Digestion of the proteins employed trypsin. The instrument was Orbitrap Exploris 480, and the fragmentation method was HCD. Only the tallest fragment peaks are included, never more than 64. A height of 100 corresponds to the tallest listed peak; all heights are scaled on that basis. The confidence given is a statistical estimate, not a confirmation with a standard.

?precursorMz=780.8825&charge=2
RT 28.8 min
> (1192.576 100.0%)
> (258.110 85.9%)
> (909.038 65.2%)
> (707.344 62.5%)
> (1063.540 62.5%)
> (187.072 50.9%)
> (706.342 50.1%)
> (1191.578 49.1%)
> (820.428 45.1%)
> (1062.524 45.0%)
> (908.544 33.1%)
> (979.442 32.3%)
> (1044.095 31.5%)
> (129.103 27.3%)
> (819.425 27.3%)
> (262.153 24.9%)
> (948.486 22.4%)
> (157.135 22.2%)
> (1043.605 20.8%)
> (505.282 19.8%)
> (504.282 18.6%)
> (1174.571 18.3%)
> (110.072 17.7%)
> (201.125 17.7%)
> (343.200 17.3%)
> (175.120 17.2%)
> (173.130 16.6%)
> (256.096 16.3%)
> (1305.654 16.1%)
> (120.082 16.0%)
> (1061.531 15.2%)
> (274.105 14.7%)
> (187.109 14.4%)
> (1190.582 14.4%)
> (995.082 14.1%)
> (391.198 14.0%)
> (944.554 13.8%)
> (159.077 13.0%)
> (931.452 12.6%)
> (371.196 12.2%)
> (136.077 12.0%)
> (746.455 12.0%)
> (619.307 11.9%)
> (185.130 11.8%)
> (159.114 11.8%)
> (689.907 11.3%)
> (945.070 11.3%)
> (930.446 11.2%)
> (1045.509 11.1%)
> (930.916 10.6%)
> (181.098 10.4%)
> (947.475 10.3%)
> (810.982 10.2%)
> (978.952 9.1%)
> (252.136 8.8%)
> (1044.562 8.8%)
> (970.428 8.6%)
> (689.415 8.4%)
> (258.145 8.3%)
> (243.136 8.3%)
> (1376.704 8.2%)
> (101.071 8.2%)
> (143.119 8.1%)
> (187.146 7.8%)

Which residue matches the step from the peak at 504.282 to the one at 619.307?
The two peaks differ by 115.025; this matches aspartate (D), residue mass 115.027.

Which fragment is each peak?
y1 +R	175.120
y2 +S	262.153
y3 +E	391.198
y4 +L	504.282
y5 +D	619.307
y6 +S	706.342
y7 +L	819.425
y9 +NQ	1061.531
y10 +E	1190.582
b2 +GE	187.072
b3 +A	258.110
b4 +I	371.196
a2	159.077
a4	343.200
imm(Q)	101.071

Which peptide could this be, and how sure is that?
GEAIENQLSDLESR
Match confidence: 99%

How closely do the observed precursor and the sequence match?
The m/z calculates to 780.8786, so the error is +4.9 ppm.

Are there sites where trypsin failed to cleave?
No, none.

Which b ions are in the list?
b2, b3 and b4.

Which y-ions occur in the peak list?
y1, y2, y3, y4, y5, y6, y7, y9 and y10.